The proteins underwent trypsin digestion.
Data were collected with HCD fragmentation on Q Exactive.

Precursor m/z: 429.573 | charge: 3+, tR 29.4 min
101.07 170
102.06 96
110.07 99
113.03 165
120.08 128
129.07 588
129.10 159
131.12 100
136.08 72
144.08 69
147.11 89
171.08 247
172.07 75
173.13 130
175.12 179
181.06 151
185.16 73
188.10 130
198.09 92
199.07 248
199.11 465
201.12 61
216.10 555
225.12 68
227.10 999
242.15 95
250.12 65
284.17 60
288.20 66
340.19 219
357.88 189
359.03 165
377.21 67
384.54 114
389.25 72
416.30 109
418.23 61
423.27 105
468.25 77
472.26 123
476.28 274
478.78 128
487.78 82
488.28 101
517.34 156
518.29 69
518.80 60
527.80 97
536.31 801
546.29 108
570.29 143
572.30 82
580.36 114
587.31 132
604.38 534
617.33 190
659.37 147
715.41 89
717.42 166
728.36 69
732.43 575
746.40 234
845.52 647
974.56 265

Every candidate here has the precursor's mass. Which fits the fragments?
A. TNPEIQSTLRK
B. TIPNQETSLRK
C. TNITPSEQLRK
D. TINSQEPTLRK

Answer: A

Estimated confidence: 0.99
Labelled peaks: 101.07 [imm Q], 102.06 [imm E], 129.10 [y1-H2O], 147.11 [y1], 188.10 [a2], 198.09 [b2-H2O], 199.07 [b2-NH3], 216.10 [b2], 340.19 [int(PEI)], 357.88 [y9+++], 416.30 [y3], 423.27 [y7++], 468.25 [int(PEIQ)], 478.78 [y8-H2O++], 487.78 [y8++], 488.28 [y8++ 13C], 517.34 [y4], 527.80 [y9-NH3++], 536.31 [y9++], 604.38 [y5], 715.41 [y6-NH3], 732.43 [y6], 845.52 [y7], 974.56 [y8]